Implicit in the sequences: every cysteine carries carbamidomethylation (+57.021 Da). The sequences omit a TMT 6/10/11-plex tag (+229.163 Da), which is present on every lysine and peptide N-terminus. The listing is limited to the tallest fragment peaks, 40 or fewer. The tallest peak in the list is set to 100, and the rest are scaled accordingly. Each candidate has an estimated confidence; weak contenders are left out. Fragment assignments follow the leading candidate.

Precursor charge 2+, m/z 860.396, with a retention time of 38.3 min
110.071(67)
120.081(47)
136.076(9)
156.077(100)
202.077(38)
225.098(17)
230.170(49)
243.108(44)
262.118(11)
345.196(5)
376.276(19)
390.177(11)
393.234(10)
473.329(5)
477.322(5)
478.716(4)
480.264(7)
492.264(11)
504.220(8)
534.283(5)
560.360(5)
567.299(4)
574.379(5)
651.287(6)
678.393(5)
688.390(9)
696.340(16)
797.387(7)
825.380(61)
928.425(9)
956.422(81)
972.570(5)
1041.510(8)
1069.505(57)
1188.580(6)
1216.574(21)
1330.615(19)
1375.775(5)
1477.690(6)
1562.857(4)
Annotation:
imm H	110.071
imm F	120.081
imm Y	136.076
y1+	156.077
y2-H2O+	225.098
cleaved tag	230.170
y2+	243.108
FN internal	262.118
y3+	390.177
b1+	393.234
b2+	480.264
y4+	504.220
b3+	567.299
y5+	651.287
b4+	696.340
a5+	797.387
b5+	825.380
a6+	928.425
b6+	956.422
a7+	1041.510
b7+	1069.505
a8+	1188.580
b8+	1216.574
b9+	1330.615
b10+	1477.690
Putative peptide: YSSEEMLFNFSH
Match confidence: near certain, 99%
PTMs: only the fixed ones | Chemical formula: C75[13C]4H111N16[15N]O24S | Theoretical neutral mass: 1718.7813 Da | Bond coverage: 11 of 11 | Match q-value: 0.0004 | Termini: one end was not made by the enzyme | Order taken from the database: none

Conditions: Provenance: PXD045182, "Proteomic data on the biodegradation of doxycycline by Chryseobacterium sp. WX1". Species sampled: Chryseobacterium sp. P567. Recorded for this sample: strain: WX1; material: cells; time: 24 h; medium: doxycycline degradation medium. The proteins underwent trypsin digestion. Precursors were fragmented using HCD; instrument: Orbitrap Exploris 480.